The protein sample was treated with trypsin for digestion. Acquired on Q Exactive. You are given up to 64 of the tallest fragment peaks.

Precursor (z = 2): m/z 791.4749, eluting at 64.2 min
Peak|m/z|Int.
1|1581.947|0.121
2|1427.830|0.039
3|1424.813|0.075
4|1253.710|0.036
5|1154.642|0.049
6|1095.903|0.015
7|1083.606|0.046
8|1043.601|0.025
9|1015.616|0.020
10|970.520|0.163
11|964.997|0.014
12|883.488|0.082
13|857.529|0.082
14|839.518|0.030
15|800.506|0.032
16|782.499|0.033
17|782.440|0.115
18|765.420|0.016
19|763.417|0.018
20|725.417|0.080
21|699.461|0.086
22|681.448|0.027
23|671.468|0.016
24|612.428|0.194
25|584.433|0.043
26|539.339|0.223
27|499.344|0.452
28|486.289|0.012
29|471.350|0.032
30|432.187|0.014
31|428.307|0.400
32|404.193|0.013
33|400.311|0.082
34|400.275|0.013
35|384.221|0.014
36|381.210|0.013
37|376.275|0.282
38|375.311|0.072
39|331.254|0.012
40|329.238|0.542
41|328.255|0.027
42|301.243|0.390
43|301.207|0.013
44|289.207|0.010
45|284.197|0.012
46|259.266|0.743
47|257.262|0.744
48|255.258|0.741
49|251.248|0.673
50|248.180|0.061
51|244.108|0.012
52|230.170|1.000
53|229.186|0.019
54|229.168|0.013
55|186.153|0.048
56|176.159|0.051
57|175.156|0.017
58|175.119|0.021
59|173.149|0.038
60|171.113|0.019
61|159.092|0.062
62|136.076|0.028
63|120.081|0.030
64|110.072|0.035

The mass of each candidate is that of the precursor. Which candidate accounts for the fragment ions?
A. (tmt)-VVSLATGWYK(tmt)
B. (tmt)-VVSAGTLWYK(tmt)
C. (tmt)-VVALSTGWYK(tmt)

(tmt)-VVALSTGWYK(tmt), choice C. Matched b and y fragment ions: 13 for A, 9 for B and 17 for C.

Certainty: very high
Assignments:
- 376.275: y1
- 539.339: y2
- 725.417: y3
- 782.440: y4
- 883.488: y5
- 970.520: y6
- 1083.606: y7
- 1154.642: y8
- 1253.710: y9
- 329.238: b1
- 428.307: b2
- 499.344: b3
- 612.428: b4
- 699.461: b5
- 800.506: b6
- 857.529: b7
- 1043.601: b8
- 765.420: y4-NH3
- 681.448: b5-H2O
- 782.499: b6-H2O
- 839.518: b7-H2O
- 301.243: a1
- 400.311: a2
- 471.350: a3
- 584.433: a4
- 671.468: a5
- 1015.616: a8
- 1581.947: prec
- 171.113: VA internal
- 244.108: GW internal
- 284.197: VAL internal
- 432.187: STGW internal
- 136.076: Y immonium
- 159.092: W immonium
- 230.170: intact tag